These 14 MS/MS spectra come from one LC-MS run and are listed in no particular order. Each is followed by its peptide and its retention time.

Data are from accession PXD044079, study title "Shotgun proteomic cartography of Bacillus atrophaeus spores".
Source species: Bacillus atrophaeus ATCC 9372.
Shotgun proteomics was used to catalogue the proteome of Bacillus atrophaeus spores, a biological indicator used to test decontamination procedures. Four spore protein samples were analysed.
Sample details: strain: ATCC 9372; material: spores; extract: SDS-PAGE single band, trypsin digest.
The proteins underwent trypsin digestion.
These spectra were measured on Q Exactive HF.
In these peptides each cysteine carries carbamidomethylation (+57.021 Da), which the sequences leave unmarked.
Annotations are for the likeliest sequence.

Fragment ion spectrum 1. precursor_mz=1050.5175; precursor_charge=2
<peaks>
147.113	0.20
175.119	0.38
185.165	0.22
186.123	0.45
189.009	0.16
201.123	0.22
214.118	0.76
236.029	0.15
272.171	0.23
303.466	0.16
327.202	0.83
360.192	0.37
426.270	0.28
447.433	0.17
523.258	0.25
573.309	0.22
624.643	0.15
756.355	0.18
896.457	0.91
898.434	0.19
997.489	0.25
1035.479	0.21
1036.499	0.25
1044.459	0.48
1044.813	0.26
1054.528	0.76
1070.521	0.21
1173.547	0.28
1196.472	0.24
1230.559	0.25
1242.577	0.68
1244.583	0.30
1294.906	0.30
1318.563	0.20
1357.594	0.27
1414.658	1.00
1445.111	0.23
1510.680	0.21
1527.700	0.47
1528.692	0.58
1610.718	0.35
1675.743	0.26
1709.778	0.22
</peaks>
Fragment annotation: 175.119: y1, 523.258: y4, 896.457: y7, 1054.528: y9, 1242.577: y11, 1357.594: y12, 1414.658: y13, 1527.700: y14, 214.118: b2, 327.202: b3, 426.270: b4, 573.309: b5, 1510.680: y14-NH3, 898.434: b9-NH3, 186.123: a2, 360.192: internal IVM[Oxidation], 1528.692: y14+i
Interpretation: NVIVM[Oxidation]IGDGMGTPYINAYR
Confidence: firm
RT (min): 109.7

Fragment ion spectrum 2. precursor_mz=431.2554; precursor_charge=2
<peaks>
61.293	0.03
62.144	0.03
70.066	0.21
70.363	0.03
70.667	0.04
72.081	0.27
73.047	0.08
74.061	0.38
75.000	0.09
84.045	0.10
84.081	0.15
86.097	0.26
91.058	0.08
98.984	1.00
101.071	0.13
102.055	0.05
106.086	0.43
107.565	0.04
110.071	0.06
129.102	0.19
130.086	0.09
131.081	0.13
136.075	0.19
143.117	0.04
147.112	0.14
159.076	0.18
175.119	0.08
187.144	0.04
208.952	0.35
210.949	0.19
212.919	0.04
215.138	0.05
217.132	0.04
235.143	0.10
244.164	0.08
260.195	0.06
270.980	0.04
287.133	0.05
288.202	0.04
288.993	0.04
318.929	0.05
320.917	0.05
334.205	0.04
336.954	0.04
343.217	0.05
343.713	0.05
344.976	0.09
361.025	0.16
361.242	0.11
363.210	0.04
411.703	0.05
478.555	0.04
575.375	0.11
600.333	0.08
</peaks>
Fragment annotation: 147.112: y1, 260.195: y2, 361.242: y3, 575.375: y5, 159.076: b2, 287.133: b3, 129.102: y1-H2O, 130.086: y1-NH3, 343.217: y6-H2O²⁺, 74.061: a1, 131.081: a2, 84.045: immonium Q-NH3, 84.081: immonium K-NH3, 86.097: immonium L/I, 101.071: immonium Q
Interpretation: TGQTITLK
Confidence: firm
RT (min): 36.6

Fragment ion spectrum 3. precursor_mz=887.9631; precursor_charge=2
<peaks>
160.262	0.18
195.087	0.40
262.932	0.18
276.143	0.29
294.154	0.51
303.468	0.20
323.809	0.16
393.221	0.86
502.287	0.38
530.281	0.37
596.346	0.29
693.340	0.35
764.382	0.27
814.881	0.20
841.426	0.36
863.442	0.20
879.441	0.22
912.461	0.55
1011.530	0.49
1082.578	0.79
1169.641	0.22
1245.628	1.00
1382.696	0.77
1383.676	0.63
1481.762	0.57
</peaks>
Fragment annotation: 596.346: y6, 841.426: y8, 912.461: y9, 1011.530: y10, 1082.578: y11, 1245.628: y12, 1382.696: y13, 1481.762: y14, 195.087: b2, 294.154: b3, 393.221: b4, 530.281: b5, 693.340: b6, 764.382: b7, 863.442: b8, 276.143: b3-H2O, 502.287: a5, 879.441: precursor-NH3²⁺
Interpretation: HGVVHYAVANMPGAVPR
Confidence: firm
RT (min): 57.1

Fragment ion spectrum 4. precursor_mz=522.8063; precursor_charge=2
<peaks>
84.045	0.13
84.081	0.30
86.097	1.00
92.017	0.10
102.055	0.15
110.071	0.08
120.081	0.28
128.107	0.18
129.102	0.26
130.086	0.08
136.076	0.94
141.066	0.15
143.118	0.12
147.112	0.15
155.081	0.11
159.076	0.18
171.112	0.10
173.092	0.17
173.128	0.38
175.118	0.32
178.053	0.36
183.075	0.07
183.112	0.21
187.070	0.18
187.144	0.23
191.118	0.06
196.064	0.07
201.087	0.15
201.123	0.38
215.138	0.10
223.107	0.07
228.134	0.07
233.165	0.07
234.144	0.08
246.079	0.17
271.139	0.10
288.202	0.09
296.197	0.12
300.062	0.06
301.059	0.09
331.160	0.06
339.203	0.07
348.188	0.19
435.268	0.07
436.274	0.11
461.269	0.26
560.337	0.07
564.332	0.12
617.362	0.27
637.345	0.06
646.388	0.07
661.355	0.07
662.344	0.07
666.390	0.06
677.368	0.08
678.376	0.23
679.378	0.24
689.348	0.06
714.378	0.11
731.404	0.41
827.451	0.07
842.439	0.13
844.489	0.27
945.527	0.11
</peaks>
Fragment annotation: 147.112: y1, 234.144: y2, 348.188: y3, 461.269: y4, 560.337: y5, 617.362: y6, 731.404: y7, 844.489: y8, 945.527: y9, 201.123: b2, 129.102: y1-H2O, 130.086: y1-NH3, 331.160: y3-NH3, 714.378: y7-NH3, 827.451: y8-NH3, 183.112: b2-H2O, 296.197: b3-H2O, 173.128: a2, 271.139: internal NGV, 84.081: immonium K-NH3, 86.097: immonium L/I
Interpretation: VTLNGVLNSK
Confidence: firm
RT (min): 67.6

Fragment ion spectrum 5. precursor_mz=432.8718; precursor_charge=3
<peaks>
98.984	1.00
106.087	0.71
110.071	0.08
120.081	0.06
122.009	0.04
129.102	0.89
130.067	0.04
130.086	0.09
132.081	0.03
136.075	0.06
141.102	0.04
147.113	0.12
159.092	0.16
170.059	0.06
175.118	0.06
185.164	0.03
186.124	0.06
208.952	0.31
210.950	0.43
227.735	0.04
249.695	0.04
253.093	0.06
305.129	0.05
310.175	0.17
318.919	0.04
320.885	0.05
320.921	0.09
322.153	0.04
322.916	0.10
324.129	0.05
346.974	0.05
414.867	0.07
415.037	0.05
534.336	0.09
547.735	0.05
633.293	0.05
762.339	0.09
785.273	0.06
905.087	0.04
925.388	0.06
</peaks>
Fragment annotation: 147.113: y1, 310.175: y2, 633.293: y5, 762.339: y6, 925.388: y7, 186.124: b2, 129.102: y1-H2O, 130.086: y1-NH3, 547.735: y8-NH3²⁺, 110.071: immonium H, 136.075: immonium Y, 159.092: immonium W
Interpretation: GKWYEAHDYK
Confidence: firm
RT (min): 31.6

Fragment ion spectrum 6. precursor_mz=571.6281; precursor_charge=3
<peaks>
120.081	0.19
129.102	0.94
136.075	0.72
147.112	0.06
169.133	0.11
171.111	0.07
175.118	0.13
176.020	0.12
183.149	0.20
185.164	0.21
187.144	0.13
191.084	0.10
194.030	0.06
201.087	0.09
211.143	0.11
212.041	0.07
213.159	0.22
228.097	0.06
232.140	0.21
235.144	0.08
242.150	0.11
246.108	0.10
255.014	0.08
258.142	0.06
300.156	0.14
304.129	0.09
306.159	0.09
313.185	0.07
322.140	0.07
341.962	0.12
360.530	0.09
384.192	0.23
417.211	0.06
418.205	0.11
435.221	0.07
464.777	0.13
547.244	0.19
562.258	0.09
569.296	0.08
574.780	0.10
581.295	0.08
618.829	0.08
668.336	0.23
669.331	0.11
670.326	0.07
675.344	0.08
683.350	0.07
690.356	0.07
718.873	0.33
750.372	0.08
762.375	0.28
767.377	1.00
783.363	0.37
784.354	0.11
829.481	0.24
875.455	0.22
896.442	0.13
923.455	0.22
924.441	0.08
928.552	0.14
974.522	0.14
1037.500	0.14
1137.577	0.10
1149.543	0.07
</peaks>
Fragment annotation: 175.118: y1, 232.140: y2, 670.326: y6, 767.377: y7, 384.192: y7²⁺, 923.455: y9, 1037.500: y10, 690.356: y13²⁺, 171.111: b2, 435.221: b4, 574.780: y11-NH3²⁺, 417.211: b4-H2O, 675.344: b13-NH3²⁺, 304.129: internal GYT-H2O, 322.140: internal GYT, 136.075: immonium Y
Interpretation: LGYTIQNGVPVHSDGR
Confidence: firm
Likely interfering peptide: FKAEVYVLSKEEGGR, 3+, precursor 571.31. Ions: 418.205: y4, 547.244: y5, 762.375: y7, 875.455: y8, 974.522: y9
RT (min): 61.6

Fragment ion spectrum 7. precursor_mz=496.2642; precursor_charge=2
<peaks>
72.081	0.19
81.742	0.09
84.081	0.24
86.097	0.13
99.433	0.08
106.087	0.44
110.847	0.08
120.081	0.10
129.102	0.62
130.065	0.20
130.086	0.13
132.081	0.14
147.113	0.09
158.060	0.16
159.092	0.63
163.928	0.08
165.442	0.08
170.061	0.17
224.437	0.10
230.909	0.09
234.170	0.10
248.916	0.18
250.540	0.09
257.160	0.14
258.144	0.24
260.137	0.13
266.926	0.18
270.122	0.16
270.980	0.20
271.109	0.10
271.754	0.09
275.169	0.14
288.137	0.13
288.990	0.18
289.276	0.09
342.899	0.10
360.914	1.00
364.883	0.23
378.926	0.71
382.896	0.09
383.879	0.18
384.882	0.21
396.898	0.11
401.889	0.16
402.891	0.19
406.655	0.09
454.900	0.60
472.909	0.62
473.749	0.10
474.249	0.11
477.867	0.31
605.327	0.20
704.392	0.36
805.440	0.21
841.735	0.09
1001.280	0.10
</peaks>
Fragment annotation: 147.113: y1, 275.169: y2, 605.327: y5, 704.392: y6, 805.440: y7, 288.137: b2, 129.102: y1-H2O, 130.086: y1-NH3, 257.160: y2-H2O, 258.144: y2-NH3, 270.122: b2-H2O, 260.137: a2, 72.081: immonium V, 84.081: immonium K-NH3, 159.092: immonium W
Interpretation: WTVSKDQK
Confidence: firm
RT (min): 19.9

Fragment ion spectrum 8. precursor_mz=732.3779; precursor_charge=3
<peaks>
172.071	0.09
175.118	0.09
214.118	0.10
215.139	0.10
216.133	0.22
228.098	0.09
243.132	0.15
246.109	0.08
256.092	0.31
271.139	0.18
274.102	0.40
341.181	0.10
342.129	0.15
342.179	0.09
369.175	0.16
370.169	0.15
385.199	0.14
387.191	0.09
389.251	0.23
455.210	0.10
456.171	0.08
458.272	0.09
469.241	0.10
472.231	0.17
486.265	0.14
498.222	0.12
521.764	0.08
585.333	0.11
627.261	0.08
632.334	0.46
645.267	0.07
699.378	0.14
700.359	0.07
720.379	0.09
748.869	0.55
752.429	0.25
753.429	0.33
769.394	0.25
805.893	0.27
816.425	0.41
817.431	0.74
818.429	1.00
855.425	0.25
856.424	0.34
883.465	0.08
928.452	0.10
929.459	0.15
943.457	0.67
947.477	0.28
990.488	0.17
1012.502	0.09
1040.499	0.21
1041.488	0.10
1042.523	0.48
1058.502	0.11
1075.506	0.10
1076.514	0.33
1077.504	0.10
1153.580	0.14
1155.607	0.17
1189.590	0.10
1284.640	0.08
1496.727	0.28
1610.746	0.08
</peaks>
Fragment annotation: 175.118: y1, 389.251: y3, 632.334: y6, 769.394: y7, 385.199: y7²⁺, 856.424: y8, 943.457: y9, 472.231: y9²⁺, 1042.523: y10, 521.764: y10²⁺, 1155.607: y11, 1284.640: y12, 1496.727: y14, 748.869: y14²⁺, 805.893: y15²⁺, 855.425: y16²⁺, 990.488: y19²⁺, 216.133: b2, 486.265: b5, 585.333: b6, 699.378: b7, 1040.499: b10, 1153.580: b11, 370.169: b4-NH3, 469.241: b5-NH3, 341.181: b7-H2O²⁺, 458.272: a5, 1012.502: a10, 172.071: internal GN, 214.118: internal NV, 215.139: internal TL, 243.132: internal EI, 271.139: internal GNV, 342.129: internal PDE, 455.210: internal PDEI, 456.171: internal NPDE
Interpretation: SKGNVVNPDEIVSSHGADTLR
Confidence: good
RT (min): 62.5

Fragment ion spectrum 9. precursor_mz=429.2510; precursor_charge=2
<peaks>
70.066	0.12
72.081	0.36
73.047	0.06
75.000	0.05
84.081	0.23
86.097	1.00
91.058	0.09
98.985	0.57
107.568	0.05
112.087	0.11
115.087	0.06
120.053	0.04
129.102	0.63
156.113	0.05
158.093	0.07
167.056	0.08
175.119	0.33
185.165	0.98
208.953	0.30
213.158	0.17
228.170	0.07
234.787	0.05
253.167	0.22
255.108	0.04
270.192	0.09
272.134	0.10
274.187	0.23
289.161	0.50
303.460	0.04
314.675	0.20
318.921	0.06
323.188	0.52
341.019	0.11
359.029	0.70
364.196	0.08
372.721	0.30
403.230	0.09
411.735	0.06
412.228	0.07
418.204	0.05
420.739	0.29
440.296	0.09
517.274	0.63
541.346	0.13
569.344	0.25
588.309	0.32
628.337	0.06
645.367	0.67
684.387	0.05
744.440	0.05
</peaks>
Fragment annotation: 175.119: y1, 289.161: y2, 418.204: y3, 517.274: y4, 588.309: y5, 270.192: b2, 440.296: b4, 569.344: b5, 158.093: y1-NH3, 272.134: y2-NH3, 364.196: y6-NH3²⁺, 253.167: b2-NH3, 541.346: a5, 420.739: precursor-NH3²⁺, 72.081: immonium V, 86.097: immonium L/I, 112.087: immonium R-NH3
Interpretation: LRAVENR
Confidence: firm
RT (min): 12.6

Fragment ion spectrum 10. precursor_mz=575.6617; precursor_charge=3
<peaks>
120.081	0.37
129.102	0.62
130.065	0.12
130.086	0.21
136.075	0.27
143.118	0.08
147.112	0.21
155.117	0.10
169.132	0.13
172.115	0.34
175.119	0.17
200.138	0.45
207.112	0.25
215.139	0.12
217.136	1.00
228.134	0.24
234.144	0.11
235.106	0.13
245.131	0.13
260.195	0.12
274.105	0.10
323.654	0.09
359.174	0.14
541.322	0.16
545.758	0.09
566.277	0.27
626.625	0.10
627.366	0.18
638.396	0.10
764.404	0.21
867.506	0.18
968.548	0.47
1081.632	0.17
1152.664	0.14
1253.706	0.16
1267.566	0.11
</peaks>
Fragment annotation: 147.112: y1, 260.195: y2, 638.396: y5, 867.506: y7, 968.548: y8, 1081.632: y9, 541.322: y9²⁺, 1152.664: y10, 1253.706: y11, 627.366: y11²⁺, 245.131: b2, 359.174: b3, 129.102: y1-H2O, 130.086: y1-NH3, 217.136: a2, 200.138: internal IN-CO, 215.139: internal IT, 228.134: internal IN
Interpretation: MINITAITTQHQLLK
Confidence: firm
RT (min): 94.1

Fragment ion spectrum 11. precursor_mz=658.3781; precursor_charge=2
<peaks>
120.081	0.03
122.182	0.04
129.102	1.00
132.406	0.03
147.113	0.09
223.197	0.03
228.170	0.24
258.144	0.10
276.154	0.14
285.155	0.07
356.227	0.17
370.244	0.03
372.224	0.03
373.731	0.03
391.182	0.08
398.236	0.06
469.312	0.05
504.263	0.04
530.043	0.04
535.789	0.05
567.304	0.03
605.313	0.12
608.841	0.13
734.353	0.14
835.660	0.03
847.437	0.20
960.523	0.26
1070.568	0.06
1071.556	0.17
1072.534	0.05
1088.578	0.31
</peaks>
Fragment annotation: 147.113: y1, 276.154: y2, 391.182: y3, 504.263: y4, 605.313: y5, 734.353: y6, 847.437: y7, 960.523: y8, 1088.578: y9, 608.841: y10²⁺, 228.170: b2, 356.227: b3, 469.312: b4, 129.102: y1-H2O, 258.144: y2-H2O, 1070.568: y9-H2O, 1071.556: y9-NH3, 535.789: y9-H2O²⁺, 398.236: b7-NH3²⁺, 370.244: internal KQI
Interpretation: VKQILETIDEK
Confidence: firm
RT (min): 53.7

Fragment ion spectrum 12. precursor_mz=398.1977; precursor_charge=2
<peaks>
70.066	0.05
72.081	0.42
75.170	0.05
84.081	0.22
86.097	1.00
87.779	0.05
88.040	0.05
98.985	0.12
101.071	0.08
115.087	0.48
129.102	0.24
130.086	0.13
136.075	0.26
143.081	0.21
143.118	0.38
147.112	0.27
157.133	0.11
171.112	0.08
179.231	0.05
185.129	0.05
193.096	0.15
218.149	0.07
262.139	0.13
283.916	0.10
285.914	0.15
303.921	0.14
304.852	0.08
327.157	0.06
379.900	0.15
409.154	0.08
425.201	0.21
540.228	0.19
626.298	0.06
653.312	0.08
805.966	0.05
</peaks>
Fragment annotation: 147.112: y1, 262.139: y2, 425.201: y3, 540.228: y4, 653.312: y5, 327.157: y5²⁺, 143.081: b2, 129.102: y1-H2O, 130.086: y1-NH3, 115.087: a2, 157.133: internal AI-CO, 185.129: internal AI, 84.081: immonium K-NH3, 86.097: immonium L/I, 88.040: immonium D, 136.075: immonium Y
Interpretation: AAIDYDK
Confidence: firm
RT (min): 28.2

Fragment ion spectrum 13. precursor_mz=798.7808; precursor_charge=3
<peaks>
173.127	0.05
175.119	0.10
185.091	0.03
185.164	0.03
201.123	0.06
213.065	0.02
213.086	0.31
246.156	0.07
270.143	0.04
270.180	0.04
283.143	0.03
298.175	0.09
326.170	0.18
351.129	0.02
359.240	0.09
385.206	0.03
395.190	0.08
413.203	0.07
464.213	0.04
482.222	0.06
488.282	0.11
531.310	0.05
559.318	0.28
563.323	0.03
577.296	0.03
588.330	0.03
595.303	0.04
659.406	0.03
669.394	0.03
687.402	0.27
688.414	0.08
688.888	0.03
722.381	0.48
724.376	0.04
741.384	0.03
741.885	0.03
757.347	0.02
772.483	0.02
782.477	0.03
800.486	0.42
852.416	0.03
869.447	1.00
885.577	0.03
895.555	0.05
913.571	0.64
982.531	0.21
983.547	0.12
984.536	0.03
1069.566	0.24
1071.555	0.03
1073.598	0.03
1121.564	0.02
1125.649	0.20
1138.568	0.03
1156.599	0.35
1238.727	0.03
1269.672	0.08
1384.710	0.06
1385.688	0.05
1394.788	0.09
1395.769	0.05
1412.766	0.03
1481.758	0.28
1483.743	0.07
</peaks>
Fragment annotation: 175.119: y1, 246.156: y2, 359.240: y3, 488.282: y4, 559.318: y5, 722.381: y6, 869.447: y7, 982.531: y8, 1069.566: y9, 1156.599: y10, 1269.672: y11, 1384.710: y12, 1481.758: y13, 741.384: y13²⁺, 531.310: b5, 588.330: b6, 687.402: b7, 800.486: b8, 913.571: b9, 1125.649: b11, 563.323: b11²⁺, 1238.727: b12, 852.416: y7-NH3, 669.394: b7-H2O, 782.477: b8-H2O, 895.555: b9-H2O, 1394.788: b14-H2O, 1395.769: b14-NH3, 659.406: a7, 885.577: a9, 173.127: internal TV-CO, 185.091: internal PD-CO, 201.123: internal TV, 213.086: internal PD, 270.180: internal GVI, 326.170: internal IPD, 385.206: internal AELA, 413.203: internal PDIS, 741.885: y13²⁺+i
Interpretation: KTTTVGVIIPDISSIFYAELAR
Confidence: firm
RT (min): 119.1

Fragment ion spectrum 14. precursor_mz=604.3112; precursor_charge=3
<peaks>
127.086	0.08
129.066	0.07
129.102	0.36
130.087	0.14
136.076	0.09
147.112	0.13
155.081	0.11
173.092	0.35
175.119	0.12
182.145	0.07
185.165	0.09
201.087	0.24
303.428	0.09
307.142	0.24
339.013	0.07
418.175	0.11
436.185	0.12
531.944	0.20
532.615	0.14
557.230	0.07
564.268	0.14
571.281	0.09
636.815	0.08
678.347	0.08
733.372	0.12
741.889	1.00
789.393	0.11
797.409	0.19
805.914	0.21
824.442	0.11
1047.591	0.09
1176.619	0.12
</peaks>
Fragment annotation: 147.112: y1, 307.142: y2, 436.185: y3, 824.442: y6, 636.815: y9²⁺, 741.889: y11²⁺, 805.914: y12²⁺, 201.087: b2, 129.102: y1-H2O, 130.087: y1-NH3, 418.175: y3-H2O, 733.372: y11-NH3²⁺, 797.409: y12-NH3²⁺, 678.347: b6-NH3, 173.092: a2, 136.076: immonium Y
Interpretation: AEQPIRYEFIKECK
Confidence: firm
RT (min): 54.8